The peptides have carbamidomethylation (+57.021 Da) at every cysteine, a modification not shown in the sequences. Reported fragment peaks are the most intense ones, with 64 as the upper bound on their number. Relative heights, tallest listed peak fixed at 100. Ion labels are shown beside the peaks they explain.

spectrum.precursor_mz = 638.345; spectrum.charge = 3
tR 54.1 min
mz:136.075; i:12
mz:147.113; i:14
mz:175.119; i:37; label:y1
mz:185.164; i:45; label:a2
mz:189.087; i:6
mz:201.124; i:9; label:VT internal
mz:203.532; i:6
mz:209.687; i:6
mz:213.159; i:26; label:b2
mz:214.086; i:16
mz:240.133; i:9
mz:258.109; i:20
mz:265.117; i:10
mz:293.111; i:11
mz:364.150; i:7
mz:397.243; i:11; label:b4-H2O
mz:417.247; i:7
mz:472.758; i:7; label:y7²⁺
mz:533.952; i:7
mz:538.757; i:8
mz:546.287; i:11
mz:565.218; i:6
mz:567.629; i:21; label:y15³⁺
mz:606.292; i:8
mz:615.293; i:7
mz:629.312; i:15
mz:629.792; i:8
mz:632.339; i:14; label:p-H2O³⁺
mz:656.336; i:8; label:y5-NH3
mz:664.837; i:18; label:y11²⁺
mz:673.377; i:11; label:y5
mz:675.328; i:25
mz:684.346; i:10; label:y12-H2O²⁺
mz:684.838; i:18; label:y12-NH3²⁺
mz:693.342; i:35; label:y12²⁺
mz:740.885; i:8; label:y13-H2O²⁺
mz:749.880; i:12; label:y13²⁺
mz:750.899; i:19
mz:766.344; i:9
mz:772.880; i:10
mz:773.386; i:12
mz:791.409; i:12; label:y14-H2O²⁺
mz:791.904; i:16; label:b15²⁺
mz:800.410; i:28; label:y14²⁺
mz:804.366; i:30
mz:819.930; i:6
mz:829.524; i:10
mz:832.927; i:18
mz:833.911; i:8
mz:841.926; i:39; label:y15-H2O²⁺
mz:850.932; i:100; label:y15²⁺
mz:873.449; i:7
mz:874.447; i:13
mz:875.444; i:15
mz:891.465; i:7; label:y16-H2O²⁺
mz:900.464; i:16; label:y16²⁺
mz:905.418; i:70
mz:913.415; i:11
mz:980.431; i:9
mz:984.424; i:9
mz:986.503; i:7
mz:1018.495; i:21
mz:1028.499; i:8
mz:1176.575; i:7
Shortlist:
- IVTTLGPATDRDDNLRR	firm
PTMs: none
Molecular formula: C79H137N27O28
Theoretical neutral mass: 1912.0126 Da
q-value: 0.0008
Observed mass: 1912.013 Da

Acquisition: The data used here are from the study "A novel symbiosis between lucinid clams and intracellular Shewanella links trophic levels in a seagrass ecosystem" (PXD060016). Recorded for this sample: organism: Loripes orbiculatus with symbionts (Candidatus Thiodiazotropha taylori, Shewanella sp.); material: gill tissue; setting: intertidal seagrass sediment. Digestion: trypsin. MS instrument: Q Exactive HF | fragmentation: HCD.